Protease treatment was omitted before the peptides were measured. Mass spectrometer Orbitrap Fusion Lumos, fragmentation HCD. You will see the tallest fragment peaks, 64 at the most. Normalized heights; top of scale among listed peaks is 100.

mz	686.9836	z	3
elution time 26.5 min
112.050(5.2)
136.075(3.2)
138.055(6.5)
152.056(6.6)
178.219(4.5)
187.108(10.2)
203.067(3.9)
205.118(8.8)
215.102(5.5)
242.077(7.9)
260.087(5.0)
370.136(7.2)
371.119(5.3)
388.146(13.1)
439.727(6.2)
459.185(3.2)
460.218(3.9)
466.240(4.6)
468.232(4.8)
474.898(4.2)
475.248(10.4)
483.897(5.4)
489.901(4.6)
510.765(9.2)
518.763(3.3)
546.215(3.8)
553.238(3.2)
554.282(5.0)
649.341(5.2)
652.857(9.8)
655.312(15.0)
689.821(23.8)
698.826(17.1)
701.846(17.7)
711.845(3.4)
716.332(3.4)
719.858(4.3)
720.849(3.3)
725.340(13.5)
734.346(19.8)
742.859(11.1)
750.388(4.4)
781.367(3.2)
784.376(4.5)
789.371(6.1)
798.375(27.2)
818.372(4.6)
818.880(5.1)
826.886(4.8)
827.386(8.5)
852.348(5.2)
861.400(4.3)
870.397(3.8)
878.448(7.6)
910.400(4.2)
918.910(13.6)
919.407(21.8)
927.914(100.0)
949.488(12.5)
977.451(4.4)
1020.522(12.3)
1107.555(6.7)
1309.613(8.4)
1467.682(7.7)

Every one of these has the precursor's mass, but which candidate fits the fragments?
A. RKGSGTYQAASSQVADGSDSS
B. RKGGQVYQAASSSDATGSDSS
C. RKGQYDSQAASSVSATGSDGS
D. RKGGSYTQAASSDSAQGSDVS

Choose D, RKGGSYTQAASSDSAQGSDVS. Matched b and y ions stand at 10 for A, 1 for B, 1 for C and 21 for D.

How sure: confident, 99%
Peak identities: 927.91 is b19^2; 798.38 is b16^2; 689.82 is b14-H2O^2; 919.41 is b19-NH3^2; 734.35 is b15^2; 698.83 is b14^2; 655.31 is b13^2; 918.91 is b19-H2O^2; 725.34 is b15-H2O^2; 388.15 is int. QGSD; 949.49 is b9; 1020.52 is b10; 475.25 is b9^2; 187.11 is y2-H2O; 510.77 is b10^2; 205.12 is y2; 827.39 is b17^2 M+1; 1309.61 is b13; 242.08 is int. GSD-H2O; 1467.68 is b15; 878.45 is b8; 1107.56 is b11; 439.73 is b8^2; 789.37 is b16-H2O^2; 215.10 is int. DV; 649.34 is b6; 818.88 is b17-NH3^2 M+1; 260.09 is int. GSD; 554.28 is b11^2; 826.89 is b17^2; 466.24 is b9-H2O^2; 818.37 is b17-NH3^2; 977.45 is b20^2; 750.39 is b7; 861.40 is b18-H2O^2; 203.07 is int. SD; 870.40 is b18^2; 136.08 is Imm-Y